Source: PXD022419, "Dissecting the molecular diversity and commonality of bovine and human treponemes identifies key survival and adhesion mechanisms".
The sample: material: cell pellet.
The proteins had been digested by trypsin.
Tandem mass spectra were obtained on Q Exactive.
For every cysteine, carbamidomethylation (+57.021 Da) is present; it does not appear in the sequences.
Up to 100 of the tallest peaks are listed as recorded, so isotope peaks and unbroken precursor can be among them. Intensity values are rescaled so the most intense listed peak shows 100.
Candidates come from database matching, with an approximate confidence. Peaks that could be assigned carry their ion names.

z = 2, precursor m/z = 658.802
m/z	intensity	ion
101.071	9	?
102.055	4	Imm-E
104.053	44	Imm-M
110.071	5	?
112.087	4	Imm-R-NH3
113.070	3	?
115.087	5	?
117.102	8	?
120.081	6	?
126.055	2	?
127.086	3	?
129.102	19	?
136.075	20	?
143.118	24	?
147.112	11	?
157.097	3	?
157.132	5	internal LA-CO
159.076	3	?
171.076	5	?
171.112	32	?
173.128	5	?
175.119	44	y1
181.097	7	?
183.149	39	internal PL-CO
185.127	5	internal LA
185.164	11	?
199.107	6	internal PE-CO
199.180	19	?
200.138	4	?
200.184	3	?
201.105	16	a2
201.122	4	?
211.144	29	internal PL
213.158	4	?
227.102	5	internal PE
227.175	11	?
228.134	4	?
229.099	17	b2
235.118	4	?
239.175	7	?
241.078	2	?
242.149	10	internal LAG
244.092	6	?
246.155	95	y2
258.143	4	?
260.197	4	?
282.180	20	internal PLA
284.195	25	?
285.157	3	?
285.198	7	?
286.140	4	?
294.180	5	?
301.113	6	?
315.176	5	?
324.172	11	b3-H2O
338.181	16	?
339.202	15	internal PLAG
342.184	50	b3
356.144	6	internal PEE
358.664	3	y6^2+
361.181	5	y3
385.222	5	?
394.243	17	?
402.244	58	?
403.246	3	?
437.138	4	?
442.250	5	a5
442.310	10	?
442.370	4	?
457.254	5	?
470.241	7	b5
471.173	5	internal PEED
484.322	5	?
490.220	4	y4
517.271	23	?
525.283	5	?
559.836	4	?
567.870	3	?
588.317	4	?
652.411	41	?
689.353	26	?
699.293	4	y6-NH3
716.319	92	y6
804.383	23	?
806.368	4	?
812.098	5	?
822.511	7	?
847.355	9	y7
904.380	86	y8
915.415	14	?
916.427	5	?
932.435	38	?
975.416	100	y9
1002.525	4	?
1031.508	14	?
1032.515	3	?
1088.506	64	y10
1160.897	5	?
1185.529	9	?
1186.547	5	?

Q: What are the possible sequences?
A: MPLAGMPEEDAR
Chance of being right: 0.99

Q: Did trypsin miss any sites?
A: There are none.

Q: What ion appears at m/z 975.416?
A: Peak m/z 975.416 -> y9: the last 9 residues (AGMPEEDAR), charge 1+.

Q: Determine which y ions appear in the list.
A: y1, y2, y3, y4, y6, y7, y8, y9 and y10.